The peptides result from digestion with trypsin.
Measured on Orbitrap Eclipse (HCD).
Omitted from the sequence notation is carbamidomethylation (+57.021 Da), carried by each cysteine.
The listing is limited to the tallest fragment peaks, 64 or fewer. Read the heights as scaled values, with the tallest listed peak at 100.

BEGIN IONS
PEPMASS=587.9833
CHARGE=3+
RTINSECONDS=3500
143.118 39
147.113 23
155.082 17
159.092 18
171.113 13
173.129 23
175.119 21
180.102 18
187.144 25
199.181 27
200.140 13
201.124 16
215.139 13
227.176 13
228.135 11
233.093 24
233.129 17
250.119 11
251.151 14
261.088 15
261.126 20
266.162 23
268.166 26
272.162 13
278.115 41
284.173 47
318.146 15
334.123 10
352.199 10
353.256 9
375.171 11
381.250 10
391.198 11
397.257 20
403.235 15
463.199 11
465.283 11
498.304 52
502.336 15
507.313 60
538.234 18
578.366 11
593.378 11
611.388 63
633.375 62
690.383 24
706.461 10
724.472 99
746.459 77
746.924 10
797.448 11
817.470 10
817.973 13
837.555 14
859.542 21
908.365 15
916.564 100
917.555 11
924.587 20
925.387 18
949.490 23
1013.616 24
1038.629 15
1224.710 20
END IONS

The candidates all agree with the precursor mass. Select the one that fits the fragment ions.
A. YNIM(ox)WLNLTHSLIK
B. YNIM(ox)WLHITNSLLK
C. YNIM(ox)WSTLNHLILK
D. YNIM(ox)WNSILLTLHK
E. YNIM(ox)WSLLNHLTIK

Option D: YNIM(ox)WNSILLTLHK. The number of matched b and y ions is 7 for A, 7 for B, 7 for C, 14 for D and 7 for E.

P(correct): 99%
Marked peaks:
ion	m/z
y6	724.472
y5	611.388
y4	498.304
y2	284.173
b2	278.115
y1	147.113
y2-H2O	266.162
y3	397.257
y8	924.587
y10	1224.710
b7	925.387
b4	538.234
Imm-W	159.092
b7-NH3	908.365
b2-NH3	261.088
y9	1038.629
y7	837.555
internal-LTLH	465.283
internal-NIM(ox)	375.171
b3	391.198
y5-H2O	593.378
a2	250.119
internal-TLH	352.199
y6-H2O	706.461
Probable co-eluting peptide: YPGLIMTIIR, charge 2, m/z 588.84; its peaks: y1 175.119, b3 318.146, y4 502.336, y5 633.375, y6 746.459, y7 859.542, y8 916.564, y9 1013.616